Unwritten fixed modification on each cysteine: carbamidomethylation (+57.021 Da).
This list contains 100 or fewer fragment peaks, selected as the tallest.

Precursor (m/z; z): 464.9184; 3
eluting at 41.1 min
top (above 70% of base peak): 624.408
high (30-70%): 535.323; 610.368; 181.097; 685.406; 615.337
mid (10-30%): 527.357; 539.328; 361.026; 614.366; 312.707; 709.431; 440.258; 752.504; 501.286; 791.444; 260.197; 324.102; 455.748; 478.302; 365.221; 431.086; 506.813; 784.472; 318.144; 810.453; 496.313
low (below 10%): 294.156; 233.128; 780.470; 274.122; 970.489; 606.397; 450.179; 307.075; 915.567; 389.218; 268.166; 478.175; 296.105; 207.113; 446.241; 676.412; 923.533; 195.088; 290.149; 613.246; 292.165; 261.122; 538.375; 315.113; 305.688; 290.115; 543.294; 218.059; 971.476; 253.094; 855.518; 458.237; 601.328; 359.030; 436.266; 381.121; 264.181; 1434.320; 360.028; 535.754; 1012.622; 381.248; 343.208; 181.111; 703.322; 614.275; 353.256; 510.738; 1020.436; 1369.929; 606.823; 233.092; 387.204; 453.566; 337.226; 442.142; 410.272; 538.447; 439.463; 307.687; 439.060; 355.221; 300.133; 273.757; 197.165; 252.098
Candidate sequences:
#1 YCGPYKPPGILK	almost certain, 99%
Precursor error: +4.5 ppm; Cleavages seen: 9 of 11; Protein: N(4)-(beta-N-acetylglucosaminyl)-L-asparaginase (AGA, P20933); Neutral mass: 1391.733 Da
Ions assigned: [(624.408, "y6"), (535.323, "y10(2+)"), (615.337, "y11(2+)"), (527.357, "y5"), (312.707, "y6(2+)"), (752.504, "y7"), (260.197, "y2"), (324.102, "b2"), (478.302, "PPGIL internal"), (365.221, "PPGI internal"), (506.813, "y9(2+)"), (318.144, "GPY internal"), (450.179, "a4"), (915.567, "y8"), (389.218, "PYK internal"), (268.166, "PGI internal"), (478.175, "b4"), (296.105, "a2"), (446.241, "GPYK internal"), (315.113, "CGP internal"), (381.121, "b3"), (264.181, "y5(2+)"), (1012.622, "y9"), (381.248, "PGIL internal"), (510.738, "b9(2+)"), (606.823, "y11-NH3(2+)")]

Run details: In terms of species, the sample is from Homo sapiens. Experimental condition: material: exosomes (extracellular vesicles) from AML blasts; clinical group: acute myeloid leukemia; method: LC-MS/MS, Q Exactive. The enzyme used for digestion was trypsin. Spectra were acquired by HCD fragmentation.